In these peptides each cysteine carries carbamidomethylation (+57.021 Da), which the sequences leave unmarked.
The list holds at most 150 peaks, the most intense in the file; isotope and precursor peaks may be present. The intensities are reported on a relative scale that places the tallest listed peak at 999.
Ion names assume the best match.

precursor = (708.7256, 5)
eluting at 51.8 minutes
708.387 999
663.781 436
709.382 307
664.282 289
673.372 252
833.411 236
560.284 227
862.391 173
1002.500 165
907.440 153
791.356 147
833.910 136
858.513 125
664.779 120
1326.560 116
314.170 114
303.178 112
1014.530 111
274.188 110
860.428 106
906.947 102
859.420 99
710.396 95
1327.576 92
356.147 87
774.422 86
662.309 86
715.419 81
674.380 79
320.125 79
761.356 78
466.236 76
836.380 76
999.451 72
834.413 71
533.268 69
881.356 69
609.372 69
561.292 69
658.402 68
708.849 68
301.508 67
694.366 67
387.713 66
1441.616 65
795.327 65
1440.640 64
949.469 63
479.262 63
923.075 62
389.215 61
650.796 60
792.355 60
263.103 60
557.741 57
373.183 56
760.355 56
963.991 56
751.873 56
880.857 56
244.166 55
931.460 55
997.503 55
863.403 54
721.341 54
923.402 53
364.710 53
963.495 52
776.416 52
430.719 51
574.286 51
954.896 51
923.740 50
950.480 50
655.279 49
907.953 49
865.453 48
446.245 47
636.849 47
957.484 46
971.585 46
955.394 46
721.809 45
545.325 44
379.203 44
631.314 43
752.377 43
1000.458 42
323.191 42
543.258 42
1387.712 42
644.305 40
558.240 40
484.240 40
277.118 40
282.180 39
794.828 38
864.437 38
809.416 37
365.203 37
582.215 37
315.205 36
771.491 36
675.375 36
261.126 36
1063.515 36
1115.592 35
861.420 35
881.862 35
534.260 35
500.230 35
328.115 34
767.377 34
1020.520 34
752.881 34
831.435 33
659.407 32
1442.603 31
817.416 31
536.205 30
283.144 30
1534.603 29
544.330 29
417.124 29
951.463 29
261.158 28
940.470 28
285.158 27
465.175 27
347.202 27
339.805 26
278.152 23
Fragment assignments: 303.18 [y(2) +QR] | 533.27 [y(4) +TE] | 662.31 [y(5) +E] | 791.36 [y(6) +E] | 862.39 [y(7) +A] | 999.45 [y(8) +H] | 500.23 [y(8)++] | 557.74 [y(9)++ +D] | 1326.56 [y(11) +PD] | 663.78 [y(11)++] | 794.83 [y(13)++ +FD] | 880.86 [y(15)++ +GD] | 446.25 [b(4)] | 560.28 [b(5) +N] | 673.37 [b(6) +L] | 774.42 [b(7) +T] | 387.71 [b(7)++] | 767.38 [b(13)++] | 644.31 [y(5)-H2O] | 543.26 [b(5)-NH3] | 609.37 [b(6)-CH4SO] | 379.20 [b(7)-NH3++] | 1387.71 [b(12)-NH3] | 285.16 [int(GIN)] | 320.13 [int(FGD)] | 328.12 [int(DPD)] | 356.15 [int(PEE)] | 465.18 [int(PDDH)] | 484.24 [int(PEEK)] | 534.26 [int(EEKF)] | 631.31 [int(PEEKF)] | 760.36 [int(PEEKFE)] | 558.24 [y(9)++ 13C] | 561.29 [b(5) 13C] | 664.28 [y(11)++ 13C] | 664.78 [y(11)++ 13C2] | 674.38 [b(6) 13C] | 792.36 [y(6) 13C] | 795.33 [y(13)++ 13C] | 881.36 [y(15)++ 13C] | 881.86 [y(15)++ 13C2] | 1000.46 [y(8) 13C]
Rank 1: KM[Oxidation]GINLTPEEKFEVFGDFDPDDHAEETEQR - almost certain, 99%
Chemical formula: C153H227N39O56S; Theoretical neutral mass: 3538.5835 Da; Precursor error: +2.3 ppm; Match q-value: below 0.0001

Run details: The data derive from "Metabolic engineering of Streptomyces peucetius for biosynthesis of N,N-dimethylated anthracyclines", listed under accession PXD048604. Taxonomy: Streptomyces peucetius subsp. caesius. Proteins were digested with trypsin. Setup: Q Exactive HF, HCD.